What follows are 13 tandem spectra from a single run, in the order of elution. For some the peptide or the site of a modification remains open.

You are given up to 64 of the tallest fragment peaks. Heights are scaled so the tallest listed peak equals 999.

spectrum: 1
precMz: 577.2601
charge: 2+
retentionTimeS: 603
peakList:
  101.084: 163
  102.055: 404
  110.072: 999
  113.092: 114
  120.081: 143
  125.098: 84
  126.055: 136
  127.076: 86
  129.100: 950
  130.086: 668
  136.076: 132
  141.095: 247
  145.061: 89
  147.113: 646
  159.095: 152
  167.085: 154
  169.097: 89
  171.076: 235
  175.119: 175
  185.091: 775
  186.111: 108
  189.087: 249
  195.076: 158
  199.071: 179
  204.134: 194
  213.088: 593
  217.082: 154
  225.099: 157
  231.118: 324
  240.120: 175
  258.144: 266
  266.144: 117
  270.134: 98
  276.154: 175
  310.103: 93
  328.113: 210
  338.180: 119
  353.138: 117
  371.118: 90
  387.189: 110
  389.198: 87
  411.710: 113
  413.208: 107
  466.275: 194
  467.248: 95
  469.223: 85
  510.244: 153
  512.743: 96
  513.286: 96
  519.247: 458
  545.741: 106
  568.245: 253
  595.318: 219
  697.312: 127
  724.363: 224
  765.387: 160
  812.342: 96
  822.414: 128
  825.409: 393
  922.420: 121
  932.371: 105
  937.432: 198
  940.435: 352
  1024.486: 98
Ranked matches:
1. ESDGFRE(+57.02)EK	55%
Annotation: 102.055 is a1 | 120.081 is imm. F | 130.086 is y1-17 | 147.113 is y1 | 189.087 is a2 | 199.071 is b2-18 | 217.082 is b2 | 258.144 is y2-18 | 276.154 is y2 | 371.118 is b4-18 | 411.710 is y6^2 | 469.223 is y7^2 | 512.743 is y8^2 | 568.245 is precursor-18^2 | 765.387 is y5 | 822.414 is y6 | 937.432 is y7 | 1024.486 is y8

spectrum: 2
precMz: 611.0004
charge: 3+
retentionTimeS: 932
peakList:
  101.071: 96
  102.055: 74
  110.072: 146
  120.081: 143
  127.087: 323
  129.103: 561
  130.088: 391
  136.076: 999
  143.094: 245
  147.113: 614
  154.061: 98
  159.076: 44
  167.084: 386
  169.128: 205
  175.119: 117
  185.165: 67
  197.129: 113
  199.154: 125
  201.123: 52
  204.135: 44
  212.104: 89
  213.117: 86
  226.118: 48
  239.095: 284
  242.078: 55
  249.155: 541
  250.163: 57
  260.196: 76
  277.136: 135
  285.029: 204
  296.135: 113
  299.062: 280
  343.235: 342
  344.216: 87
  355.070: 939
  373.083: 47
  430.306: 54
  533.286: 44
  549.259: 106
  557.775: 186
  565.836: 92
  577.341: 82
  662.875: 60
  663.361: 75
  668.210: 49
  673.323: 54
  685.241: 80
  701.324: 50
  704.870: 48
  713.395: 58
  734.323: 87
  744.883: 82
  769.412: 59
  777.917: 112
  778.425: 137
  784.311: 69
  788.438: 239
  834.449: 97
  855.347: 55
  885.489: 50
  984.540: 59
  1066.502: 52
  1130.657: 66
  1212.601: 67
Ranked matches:
1. YLETH(+57.02)PRPPKPDPVK	90%
Backbone bonds with an ion: 7 of 14; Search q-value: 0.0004; Organism: Homo sapiens; Order not fixed by the main ion series: P6-D12, P13-V14
Annotation: 102.055 is imm. E | 110.072 is imm. H | 129.103 is y1-18 | 130.088 is y1-17 | 136.076 is imm. Y | 147.113 is y1 | 249.155 is a2 | 343.235 is y3 | 565.836 is y10^2 | 662.875 is y11^2 | 701.324 is b5 | 713.395 is y12^2 | 744.883 is b12^2 | 769.412 is y13-17^2 | 777.917 is y13^2 | 778.425 is y13^2 iso1 | 834.449 is y14^2 | 1130.657 is y10

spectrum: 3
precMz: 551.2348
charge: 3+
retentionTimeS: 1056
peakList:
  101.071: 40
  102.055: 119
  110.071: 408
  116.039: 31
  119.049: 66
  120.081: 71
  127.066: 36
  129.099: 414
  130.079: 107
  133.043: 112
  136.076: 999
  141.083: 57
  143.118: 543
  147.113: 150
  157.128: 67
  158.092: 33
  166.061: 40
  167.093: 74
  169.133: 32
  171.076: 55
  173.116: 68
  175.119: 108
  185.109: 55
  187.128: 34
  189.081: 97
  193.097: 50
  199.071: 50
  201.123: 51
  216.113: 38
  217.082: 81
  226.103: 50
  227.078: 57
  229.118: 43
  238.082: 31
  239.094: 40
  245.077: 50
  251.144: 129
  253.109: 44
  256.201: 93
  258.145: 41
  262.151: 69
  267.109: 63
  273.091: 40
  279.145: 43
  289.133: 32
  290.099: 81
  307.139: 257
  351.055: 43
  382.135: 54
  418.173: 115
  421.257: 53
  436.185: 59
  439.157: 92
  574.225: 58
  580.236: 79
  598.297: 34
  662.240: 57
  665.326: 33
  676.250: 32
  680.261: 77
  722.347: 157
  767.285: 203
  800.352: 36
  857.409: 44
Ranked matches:
1. (+57.02)-IIHEDGYSEDEC(+57.02)K	50%
2. IIH(+57.02)EDGYSEDEC(+57.02)K	25%
The peaks do not settle the modification site.
Annotation (top candidate): 102.055 is imm. E | 110.071 is imm. H | 133.043 is imm. C(cam) | 136.076 is imm. Y | 143.118 is a1 | 147.113 is y1 | 199.071 is int SE-18 | 217.082 is int SE | 245.077 is int ED | 256.201 is a2 | 267.109 is y4-18^2 | 289.133 is y2-18 | 307.139 is y2 | 382.135 is int HED | 418.173 is y3-18 | 421.257 is b3 | 436.185 is y3 | 439.157 is int HEDG | 662.240 is y5-18 | 665.326 is b5 | 680.261 is y5 | 722.347 is b6 | 767.285 is y6

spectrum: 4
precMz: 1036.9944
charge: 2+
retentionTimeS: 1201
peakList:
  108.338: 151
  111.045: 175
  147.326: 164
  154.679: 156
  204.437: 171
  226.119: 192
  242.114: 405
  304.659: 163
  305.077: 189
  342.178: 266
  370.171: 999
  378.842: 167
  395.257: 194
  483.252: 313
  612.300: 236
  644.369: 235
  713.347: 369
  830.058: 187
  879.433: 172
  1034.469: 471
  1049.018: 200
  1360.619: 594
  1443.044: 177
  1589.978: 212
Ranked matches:
1. (+57.02)-SPGALETPSAAGSQGNTASQGK	40%
Annotation: 226.119 is int PGA | 242.114 is b2 | 342.178 is a4 | 370.171 is b4 | 483.252 is b5 | 612.300 is b6 | 713.347 is b7 | 879.433 is b9-18 | 1034.469 is y11 | 1360.619 is y15

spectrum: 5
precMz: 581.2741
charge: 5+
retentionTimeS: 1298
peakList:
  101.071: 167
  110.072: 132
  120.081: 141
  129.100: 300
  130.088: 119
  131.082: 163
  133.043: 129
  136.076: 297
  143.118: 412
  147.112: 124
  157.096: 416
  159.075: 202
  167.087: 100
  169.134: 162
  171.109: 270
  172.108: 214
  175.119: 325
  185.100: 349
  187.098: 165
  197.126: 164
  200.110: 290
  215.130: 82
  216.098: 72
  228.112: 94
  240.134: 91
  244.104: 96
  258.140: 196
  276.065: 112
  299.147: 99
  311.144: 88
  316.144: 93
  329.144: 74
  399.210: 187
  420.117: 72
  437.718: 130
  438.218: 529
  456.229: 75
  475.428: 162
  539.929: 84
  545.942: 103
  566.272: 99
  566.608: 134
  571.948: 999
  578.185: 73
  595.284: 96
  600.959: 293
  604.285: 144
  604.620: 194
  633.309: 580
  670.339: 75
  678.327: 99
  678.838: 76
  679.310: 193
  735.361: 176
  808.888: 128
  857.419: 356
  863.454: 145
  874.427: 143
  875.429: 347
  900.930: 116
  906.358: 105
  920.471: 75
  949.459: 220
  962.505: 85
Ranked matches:
1. VASASAGSC(+57.02)DVPSPFNHRPGSH(+57.02)LDSHR	15%
2. VASASAGSC(+57.02)DVPSPFNH(+57.02)RPGSHLDSHR	10%
3. VASASAGSC(+57.02)DVPSPFNHRPGSHLDSH(+57.02)R	10%
The peaks do not settle the modification site.
Annotation (top candidate): 110.072 is imm. H | 120.081 is imm. F | 131.082 is int AS-28 | 133.043 is imm. C(cam) | 143.118 is a2 | 159.075 is int AS | 171.109 is b2 | 175.119 is y1 | 200.110 is y3^2 | 216.098 is int SAG | 240.134 is b3-18 | 258.140 is b3 | 276.065 is int C(+57.02)D | 399.210 is y3 | 420.117 is int GSC(+57.02)D | 571.948 is y14^3 | 600.959 is y15^3 | 633.309 is y16^3 | 678.327 is y11^2 | 735.361 is y12^2 | 808.888 is y13^2 | 857.419 is y14^2 | 900.930 is y15^2 | 906.358 is b10 | 949.459 is y16^2

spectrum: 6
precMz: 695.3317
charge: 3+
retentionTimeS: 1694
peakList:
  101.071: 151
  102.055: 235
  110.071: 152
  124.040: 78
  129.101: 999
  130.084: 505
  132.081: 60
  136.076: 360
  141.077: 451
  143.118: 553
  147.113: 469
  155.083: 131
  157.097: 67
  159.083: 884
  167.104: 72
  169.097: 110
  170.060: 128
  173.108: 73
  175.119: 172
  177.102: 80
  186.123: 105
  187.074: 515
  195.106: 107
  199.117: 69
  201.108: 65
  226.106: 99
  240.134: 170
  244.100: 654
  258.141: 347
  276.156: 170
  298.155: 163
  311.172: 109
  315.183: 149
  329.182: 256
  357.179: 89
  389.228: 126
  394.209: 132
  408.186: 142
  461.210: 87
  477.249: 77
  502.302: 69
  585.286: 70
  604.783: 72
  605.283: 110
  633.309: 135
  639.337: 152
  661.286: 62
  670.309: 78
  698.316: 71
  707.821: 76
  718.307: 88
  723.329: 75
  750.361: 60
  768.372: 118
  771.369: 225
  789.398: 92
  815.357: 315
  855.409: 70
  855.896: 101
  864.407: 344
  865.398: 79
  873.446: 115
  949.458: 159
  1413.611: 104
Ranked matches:
1. GEGIWKEDSEK(+57.02)ESYLEK	60%
2. GEGIWKEDSE(+57.02)KESYLEK	10%
The peaks do not settle the modification site.
Annotation (top candidate): 102.055 is imm. E | 129.101 is y1-18 | 130.084 is y1-17 | 136.076 is imm. Y | 147.113 is y1 | 187.074 is b2 | 258.141 is y2-18 | 276.156 is y2 | 329.182 is a4 | 357.179 is b4 | 477.249 is y7^2 | 585.286 is y9^2 | 633.309 is y15^3 | 639.337 is y5 | 698.316 is y11-18^2 | 723.329 is b12^2 | 750.361 is y6-18 | 768.372 is y6 | 771.369 is y12^2 | 855.409 is y13-18^2 | 855.896 is y13-17^2 | 864.407 is y13^2 | 949.458 is y15^2 | 1413.611 is y11

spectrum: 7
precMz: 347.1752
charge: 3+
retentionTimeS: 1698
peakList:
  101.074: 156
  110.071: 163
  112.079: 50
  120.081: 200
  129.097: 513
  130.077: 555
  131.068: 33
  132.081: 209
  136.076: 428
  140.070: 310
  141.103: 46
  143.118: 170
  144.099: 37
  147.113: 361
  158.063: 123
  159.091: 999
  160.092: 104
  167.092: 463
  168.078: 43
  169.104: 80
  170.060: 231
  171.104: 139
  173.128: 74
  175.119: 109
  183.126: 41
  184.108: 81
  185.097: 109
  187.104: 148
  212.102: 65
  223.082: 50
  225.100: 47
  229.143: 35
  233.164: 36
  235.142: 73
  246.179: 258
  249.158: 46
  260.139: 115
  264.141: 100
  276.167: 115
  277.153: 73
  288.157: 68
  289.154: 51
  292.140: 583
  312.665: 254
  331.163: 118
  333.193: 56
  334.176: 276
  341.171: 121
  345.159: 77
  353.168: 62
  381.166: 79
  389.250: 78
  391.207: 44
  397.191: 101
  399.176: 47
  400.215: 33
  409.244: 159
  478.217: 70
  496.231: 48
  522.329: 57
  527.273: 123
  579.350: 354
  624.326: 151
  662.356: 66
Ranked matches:
1. QTWPH(+57.02)WK	90%
Backbone bonds with an ion: 4 of 6; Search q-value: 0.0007; Organism: Homo sapiens; Order not fixed by the main ion series: Q1-W3
Annotation: 110.071 is imm. H | 147.113 is y1 | 159.091 is imm. W | 212.102 is b2-18 | 264.141 is y3^2 | 312.665 is y4^2 | 333.193 is y2 | 341.171 is precursor-18^3 | 345.159 is b5-18^2 | 397.191 is y5-17^2 | 478.217 is int WPH(+57.02) | 527.273 is y3 | 624.326 is y4

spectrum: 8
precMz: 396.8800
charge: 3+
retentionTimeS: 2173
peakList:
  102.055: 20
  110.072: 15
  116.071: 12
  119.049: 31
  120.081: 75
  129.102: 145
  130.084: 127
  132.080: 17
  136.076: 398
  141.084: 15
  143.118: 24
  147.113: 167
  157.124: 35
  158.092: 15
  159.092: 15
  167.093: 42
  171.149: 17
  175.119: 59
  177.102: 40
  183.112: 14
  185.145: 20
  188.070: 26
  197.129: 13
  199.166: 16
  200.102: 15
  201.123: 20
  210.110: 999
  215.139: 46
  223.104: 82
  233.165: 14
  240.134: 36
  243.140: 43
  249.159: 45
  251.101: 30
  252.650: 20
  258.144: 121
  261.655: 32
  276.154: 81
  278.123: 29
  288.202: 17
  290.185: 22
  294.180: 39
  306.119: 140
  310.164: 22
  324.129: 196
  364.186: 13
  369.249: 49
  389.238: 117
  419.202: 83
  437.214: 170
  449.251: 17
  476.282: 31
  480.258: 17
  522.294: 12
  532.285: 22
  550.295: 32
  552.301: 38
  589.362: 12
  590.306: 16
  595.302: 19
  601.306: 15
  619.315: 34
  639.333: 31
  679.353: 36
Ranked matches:
1. EH(+57.02)LLSYLEK	40%
2. (+57.02)-EHLLSYLEK	25%
3. E(+57.02)HLLSYLEK	5%
The peaks do not settle the modification site.
Annotation (top candidate): 102.055 is a1 | 110.072 is imm. H | 129.102 is y1-18 | 130.084 is y1-17 | 136.076 is imm. Y | 147.113 is y1 | 183.112 is int LS-18 | 201.123 is int LS | 251.101 is int SY | 258.144 is y2-18 | 276.154 is y2 | 306.119 is b2-18 | 310.164 is b5-18^2 | 324.129 is b2 | 364.186 is int LSY | 389.238 is y3 | 419.202 is b3-18 | 437.214 is b3 | 532.285 is b4-18 | 550.295 is b4 | 552.301 is y4 | 619.315 is b5-18 | 639.333 is y5

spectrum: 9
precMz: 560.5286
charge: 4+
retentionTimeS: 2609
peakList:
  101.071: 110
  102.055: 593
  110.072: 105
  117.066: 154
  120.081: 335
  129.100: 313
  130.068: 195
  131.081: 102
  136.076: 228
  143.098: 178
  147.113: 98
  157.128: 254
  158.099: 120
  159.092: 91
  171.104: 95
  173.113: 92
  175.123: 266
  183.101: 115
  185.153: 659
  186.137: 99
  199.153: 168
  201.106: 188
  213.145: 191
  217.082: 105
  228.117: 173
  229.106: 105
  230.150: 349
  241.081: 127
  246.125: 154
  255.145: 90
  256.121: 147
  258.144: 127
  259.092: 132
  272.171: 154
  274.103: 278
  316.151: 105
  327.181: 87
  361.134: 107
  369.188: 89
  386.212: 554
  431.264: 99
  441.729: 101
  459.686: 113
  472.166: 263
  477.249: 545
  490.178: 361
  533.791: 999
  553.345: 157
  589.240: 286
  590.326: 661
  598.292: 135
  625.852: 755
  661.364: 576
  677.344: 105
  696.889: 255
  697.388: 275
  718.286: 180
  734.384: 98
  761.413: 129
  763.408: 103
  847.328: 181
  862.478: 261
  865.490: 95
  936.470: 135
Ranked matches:
1. (+57.02)-SESEVEEAAAIIAQRPDNPR	70%
Annotation: 101.071 is imm. Q | 102.055 is imm. E | 117.066 is a1 | 217.082 is int ES | 241.081 is int EE-18 | 255.145 is y2-17 | 259.092 is int EE | 272.171 is y2 | 274.103 is b2 | 316.151 is int SEV | 361.134 is b3 | 369.188 is y3-17 | 386.212 is y3 | 441.729 is y7^2 | 472.166 is b4-18 | 477.249 is y8^2 | 490.178 is b4 | 533.791 is y9^2 | 589.240 is b5 | 590.326 is y10^2 | 598.292 is y5 | 625.852 is y11^2 | 661.364 is y12^2 | 696.889 is y13^2 | 697.388 is y13^2 iso1 | 718.286 is b6 | 761.413 is y14^2 | 847.328 is b7 | 936.470 is y8-17

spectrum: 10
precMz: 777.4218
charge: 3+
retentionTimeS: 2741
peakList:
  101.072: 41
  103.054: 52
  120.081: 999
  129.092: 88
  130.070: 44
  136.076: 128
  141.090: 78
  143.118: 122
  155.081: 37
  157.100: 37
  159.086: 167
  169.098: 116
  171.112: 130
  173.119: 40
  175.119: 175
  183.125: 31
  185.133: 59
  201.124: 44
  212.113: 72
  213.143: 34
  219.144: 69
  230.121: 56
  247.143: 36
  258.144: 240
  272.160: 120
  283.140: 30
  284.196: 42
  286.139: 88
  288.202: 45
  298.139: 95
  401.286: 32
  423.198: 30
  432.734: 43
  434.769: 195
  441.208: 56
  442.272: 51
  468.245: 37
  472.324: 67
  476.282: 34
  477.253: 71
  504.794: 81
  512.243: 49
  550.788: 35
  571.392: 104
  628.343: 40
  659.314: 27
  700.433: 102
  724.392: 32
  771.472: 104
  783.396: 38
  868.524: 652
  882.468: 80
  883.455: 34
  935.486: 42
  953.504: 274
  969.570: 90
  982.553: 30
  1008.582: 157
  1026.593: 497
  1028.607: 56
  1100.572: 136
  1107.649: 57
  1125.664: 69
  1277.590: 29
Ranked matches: unknown

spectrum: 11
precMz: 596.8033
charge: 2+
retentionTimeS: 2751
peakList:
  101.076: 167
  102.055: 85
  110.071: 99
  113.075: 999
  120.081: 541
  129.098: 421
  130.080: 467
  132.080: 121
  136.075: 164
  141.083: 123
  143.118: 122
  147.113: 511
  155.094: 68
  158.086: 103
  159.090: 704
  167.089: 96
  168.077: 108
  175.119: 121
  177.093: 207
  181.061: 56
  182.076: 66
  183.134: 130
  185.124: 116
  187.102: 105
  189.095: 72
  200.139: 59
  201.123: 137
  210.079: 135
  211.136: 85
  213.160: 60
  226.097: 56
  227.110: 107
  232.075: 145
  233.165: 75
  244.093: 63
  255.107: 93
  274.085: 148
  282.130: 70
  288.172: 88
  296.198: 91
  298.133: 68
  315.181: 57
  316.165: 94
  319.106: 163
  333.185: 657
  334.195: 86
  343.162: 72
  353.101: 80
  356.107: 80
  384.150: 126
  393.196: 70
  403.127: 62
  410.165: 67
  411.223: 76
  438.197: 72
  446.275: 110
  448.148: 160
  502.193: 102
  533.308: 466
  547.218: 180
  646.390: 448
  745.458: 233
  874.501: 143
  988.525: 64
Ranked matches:
1. (+57.02)-M(+15.99)NEVISLWK	75%
Annotation: 102.055 is imm. E | 147.113 is y1 | 159.090 is imm. W | 255.107 is b2-64 | 315.181 is y2-18 | 316.165 is y2-17 | 319.106 is b2 | 343.162 is int NEV | 384.150 is b3-64 | 446.275 is y3 | 448.148 is b3 | 533.308 is y4 | 547.218 is b4 | 646.390 is y5 | 745.458 is y6 | 874.501 is y7

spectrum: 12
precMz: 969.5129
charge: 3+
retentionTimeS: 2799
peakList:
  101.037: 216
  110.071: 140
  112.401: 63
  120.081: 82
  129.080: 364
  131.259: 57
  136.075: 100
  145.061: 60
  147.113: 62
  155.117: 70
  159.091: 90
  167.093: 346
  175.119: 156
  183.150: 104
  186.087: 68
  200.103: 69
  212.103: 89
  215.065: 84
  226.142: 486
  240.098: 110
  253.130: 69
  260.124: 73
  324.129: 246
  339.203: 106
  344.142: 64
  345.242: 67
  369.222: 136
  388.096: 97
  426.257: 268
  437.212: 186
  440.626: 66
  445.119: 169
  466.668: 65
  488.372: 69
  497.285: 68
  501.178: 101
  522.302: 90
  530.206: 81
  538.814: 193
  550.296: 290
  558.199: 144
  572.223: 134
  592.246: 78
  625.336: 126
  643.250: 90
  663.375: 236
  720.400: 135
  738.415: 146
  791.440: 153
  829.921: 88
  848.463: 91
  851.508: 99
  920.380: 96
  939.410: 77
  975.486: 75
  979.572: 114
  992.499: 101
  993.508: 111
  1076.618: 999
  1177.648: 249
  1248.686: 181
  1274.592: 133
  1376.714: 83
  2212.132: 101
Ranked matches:
1. (+57.02)-HELLLGAGSGPGAGQQQATPGALLQAGPPR	55%
2. H(+57.02)ELLLGAGSGPGAGQQQATPGALLQAGPPR	15%
The peaks do not settle the modification site.
Annotation (top candidate): 110.071 is imm. H | 145.061 is int GS | 167.093 is a1 | 175.119 is y1 | 186.087 is int GQ | 200.103 is int QA | 212.103 is int GPG | 324.129 is b2 | 339.203 is int PGAL | 369.222 is y3 | 426.257 is y8^2 | 437.212 is b3 | 497.285 is y5 | 522.302 is a4 | 538.814 is y11^2 | 550.296 is b4 | 625.336 is y6 | 663.375 is b5 | 720.400 is b6 | 738.415 is y7 | 791.440 is b7 | 829.921 is b17^2 | 848.463 is b8 | 851.508 is y8 | 979.572 is y10 | 992.499 is b10 | 993.508 is b10 iso1 | 1076.618 is y11 | 1177.648 is y12 | 1248.686 is y13

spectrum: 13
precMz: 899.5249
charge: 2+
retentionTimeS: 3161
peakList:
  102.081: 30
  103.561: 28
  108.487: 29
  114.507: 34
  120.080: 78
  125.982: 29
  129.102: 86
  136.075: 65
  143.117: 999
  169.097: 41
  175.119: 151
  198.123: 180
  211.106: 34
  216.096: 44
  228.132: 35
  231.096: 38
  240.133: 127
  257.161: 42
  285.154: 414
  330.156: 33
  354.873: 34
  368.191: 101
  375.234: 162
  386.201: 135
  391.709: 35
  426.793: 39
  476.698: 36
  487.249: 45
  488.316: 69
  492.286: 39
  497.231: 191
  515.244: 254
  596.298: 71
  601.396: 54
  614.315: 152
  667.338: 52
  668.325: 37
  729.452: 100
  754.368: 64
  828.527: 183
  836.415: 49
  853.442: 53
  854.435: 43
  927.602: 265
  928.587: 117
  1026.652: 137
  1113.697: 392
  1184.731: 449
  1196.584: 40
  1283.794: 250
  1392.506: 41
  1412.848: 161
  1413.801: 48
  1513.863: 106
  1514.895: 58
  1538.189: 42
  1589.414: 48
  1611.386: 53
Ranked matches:
1. (+57.02)-LNTEVASVVVQLLSIR	55%
Annotation: 143.117 is a1 | 175.119 is y1 | 216.096 is int NT | 228.132 is int VQ | 231.096 is int TE | 257.161 is a2 | 285.154 is b2 | 368.191 is b3-18 | 375.234 is y3 | 386.201 is b3 | 487.249 is a4 | 488.316 is y4 | 497.231 is b4-18 | 515.244 is b4 | 596.298 is b5-18 | 601.396 is y5 | 614.315 is b5 | 667.338 is b6-18 | 668.325 is b6-17 | 729.452 is y6 | 754.368 is b7-18 | 828.527 is y7 | 853.442 is b8-18 | 854.435 is b8-17 | 927.602 is y8 | 1026.652 is y9 | 1113.697 is y10 | 1184.731 is y11 | 1283.794 is y12 | 1412.848 is y13

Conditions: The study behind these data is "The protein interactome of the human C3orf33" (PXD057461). This sample is of Homo sapiens origin. Recorded for this sample: strain: U2OS; material: cells; genotype: stable expression of 3xFlag-tagged C3orf33; treatment: anti-Flag affinity purification; medium: DMEM high glucose with 10% FBS; extract: anti-Flag bead eluate (3xFlag peptide competition). Proteolysis was carried out with trypsin. Spectra were acquired on Q Exactive.